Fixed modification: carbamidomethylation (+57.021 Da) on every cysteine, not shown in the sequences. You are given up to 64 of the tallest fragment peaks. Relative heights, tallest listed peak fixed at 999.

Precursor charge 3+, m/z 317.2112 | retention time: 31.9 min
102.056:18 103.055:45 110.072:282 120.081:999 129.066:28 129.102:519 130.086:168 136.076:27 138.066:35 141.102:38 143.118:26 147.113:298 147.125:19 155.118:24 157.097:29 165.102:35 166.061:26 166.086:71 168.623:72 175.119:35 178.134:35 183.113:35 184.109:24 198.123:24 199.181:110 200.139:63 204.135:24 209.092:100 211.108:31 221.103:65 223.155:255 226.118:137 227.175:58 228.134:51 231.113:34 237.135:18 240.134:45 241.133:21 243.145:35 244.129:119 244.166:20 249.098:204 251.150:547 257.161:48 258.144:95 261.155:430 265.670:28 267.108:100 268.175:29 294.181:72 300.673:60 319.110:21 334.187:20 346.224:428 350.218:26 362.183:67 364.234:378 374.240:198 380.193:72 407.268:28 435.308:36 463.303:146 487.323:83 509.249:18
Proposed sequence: HLIVLINK
Confidence in the match: confident, 99%
Modified residues: none; Chemical formula: C45H80N12O10; Calculated mass: 948.6120 Da; Mass error: -0.3 ppm; Intensity explained: 58%; Backbone bonds with an ion: 6 of 7; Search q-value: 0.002; Observed mass: 948.612 Da
Labelled peaks:
- immonium H, 110.072
- y1-H2O, 129.102
- y1-NH3, 130.086
- y1, 147.113
- int(LI-CO), 199.181
- int(IN-CO), 200.139
- a2, 223.155
- int(LI), 227.175
- int(IN), 228.134
- y2-H2O, 243.145
- y2-NH3, 244.129
- y4++, 244.166
- b2, 251.150
- y2, 261.155
- b3-H2O, 346.224
- b3, 364.234
- y3, 374.240
- a4, 435.308
- b4, 463.303
- y4, 487.323

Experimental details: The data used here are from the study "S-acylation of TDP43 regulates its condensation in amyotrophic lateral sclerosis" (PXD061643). The sample was taken from Homo sapiens. Conditions of this sample: strain: SH-SY5Y; material: cells; genotype: TurboID-TDP43 wild type; extract: streptavidin pull-down. The proteins were cleaved with trypsin. Spectra were acquired by HCD fragmentation; the instrument was Q Exactive.